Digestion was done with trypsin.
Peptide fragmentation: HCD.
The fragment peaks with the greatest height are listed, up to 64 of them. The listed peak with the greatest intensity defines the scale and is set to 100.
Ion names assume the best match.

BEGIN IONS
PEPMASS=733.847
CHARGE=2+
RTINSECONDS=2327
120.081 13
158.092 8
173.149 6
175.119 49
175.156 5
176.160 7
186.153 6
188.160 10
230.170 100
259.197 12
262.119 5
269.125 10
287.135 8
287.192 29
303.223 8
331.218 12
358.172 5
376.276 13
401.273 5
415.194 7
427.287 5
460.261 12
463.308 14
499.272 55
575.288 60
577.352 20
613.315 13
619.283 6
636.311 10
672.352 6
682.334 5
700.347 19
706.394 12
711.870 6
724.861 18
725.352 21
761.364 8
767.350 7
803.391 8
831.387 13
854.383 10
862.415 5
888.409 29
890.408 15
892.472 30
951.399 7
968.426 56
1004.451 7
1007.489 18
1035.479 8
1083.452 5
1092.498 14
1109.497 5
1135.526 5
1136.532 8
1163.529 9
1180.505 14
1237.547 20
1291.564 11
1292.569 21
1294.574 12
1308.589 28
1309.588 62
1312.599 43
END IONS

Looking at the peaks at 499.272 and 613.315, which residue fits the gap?
The residue mass of asparagine (N) is 114.043, which matches the gap of 114.043.

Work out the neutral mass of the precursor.
It comes to 1465.679 Da, via (m/z − 1.00728) × 2.

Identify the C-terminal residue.
Arginine, i.e. R.

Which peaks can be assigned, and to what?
{"y1": 175.119, "y6": 636.311, "y7": 767.350, "y8": 854.383, "y9": 968.426, "y10": 1083.452, "y11": 1180.505, "b1": 287.192, "b3": 499.272, "b4": 613.315, "b5": 700.347, "b6": 831.387, "b7": 888.409, "b8": 1035.479, "b9": 1092.498, "b10": 1163.529, "b11": 1292.569, "y1-NH3": 158.092, "y2-NH3": 287.135, "y3-NH3": 358.172, "y4-NH3": 415.194, "y6-NH3": 619.283, "y9-NH3": 951.399, "b5-H2O": 682.334, "a1": 259.197, "a5": 672.352, "a6": 803.391, "a8": 1007.489, "int GFG": 262.119, "imm F": 120.081, "tag ion": 230.170}

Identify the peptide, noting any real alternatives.
* (+229.16)-GPDNSMGFGAER - very strong, 99%
Likely also present: (+229.16)-TEDWENSK(+229.16) [z=2] - y1 376.276, b2 460.261, y2 463.308, b3 575.288, y3 577.352, y4 706.394, b4 761.364, b5 890.408, y5 892.472, b6 1004.451